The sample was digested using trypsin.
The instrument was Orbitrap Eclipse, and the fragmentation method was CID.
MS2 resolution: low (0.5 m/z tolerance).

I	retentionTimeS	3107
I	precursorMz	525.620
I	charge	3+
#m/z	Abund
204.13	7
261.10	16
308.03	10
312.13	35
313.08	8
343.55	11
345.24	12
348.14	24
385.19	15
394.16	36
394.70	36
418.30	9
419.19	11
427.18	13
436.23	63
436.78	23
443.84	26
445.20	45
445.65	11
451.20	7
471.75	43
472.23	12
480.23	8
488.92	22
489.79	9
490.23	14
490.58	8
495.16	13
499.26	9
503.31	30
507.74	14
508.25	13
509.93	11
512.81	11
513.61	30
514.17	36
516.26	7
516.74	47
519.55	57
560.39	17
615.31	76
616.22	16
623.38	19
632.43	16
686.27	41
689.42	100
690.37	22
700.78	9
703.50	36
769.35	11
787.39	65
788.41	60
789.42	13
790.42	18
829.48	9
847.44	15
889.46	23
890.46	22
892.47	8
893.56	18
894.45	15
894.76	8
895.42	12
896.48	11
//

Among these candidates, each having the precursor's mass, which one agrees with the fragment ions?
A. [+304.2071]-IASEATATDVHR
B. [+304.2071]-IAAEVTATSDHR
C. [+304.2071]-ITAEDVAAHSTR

Answer: B ([+304.2071]-IAAEVTATSDHR).

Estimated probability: 99%
Peak identities:
y2: 312.13
y3: 427.18
y4: 514.17
y5: 615.31
y6: 686.27
y6++: 343.55
y7: 787.39
y7++: 394.16
y8++: 443.84
y9++: 508.25
b1: 418.30
b3: 560.39
b4: 689.42
b6: 889.46
b6++: 445.20
b10++: 632.43
b11++: 700.78
b6-H2O++: 436.23
b7-H2O++: 471.75
b10-H2O++: 623.38
p-H2O+++: 519.55
y5 isotope: 616.22
b4 isotope: 690.37